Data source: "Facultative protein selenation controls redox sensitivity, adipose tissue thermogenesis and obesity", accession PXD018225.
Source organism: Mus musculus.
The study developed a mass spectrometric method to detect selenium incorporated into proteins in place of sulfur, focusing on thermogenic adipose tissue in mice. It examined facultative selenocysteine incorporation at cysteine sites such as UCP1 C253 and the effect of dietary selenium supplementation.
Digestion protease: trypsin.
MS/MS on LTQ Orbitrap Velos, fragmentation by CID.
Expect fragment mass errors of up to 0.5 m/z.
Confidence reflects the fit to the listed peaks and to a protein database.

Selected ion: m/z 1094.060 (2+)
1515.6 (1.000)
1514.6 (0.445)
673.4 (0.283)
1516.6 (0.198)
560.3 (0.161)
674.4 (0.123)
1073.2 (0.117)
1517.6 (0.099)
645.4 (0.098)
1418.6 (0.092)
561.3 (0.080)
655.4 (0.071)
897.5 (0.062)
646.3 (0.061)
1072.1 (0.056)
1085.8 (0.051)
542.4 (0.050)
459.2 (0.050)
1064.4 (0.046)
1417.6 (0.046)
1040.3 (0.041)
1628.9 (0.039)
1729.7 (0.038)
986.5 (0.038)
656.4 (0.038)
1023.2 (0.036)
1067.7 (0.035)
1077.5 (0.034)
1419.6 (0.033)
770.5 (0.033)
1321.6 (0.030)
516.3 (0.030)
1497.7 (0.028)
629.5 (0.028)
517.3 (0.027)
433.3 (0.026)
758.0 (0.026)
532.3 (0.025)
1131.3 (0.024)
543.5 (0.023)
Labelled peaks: 459.2 is b3 | 532.3 is a4 | 542.4 is b4-H2O | 543.5 is b4-H2O 13C | 560.3 is b4 | 561.3 is b4 13C | 645.4 is a5 | 646.3 is y5 | 655.4 is b5-H2O | 673.4 is b5 | 674.4 is b5 13C | 758.0 is y13++ | 770.5 is b6 | 1417.6 is y12 | 1497.7 is y13-NH3 | 1514.6 is y13
Putative peptide: [TMT6plex]-GATTLPPPSVMMEEVNER
P(correct): 0.90
Other possibilities: none close
Calculated monoisotopic mass: 2186.0914 Da | Share of listed intensity explained: 42% | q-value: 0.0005 | Protein match: Flavin-containing monooxygenase 1 (Fmo1, P50285) | Location: 395-412 | Species: Mus musculus | Residues whose order the peaks leave open: G1-T3, P7-E13, E14-R18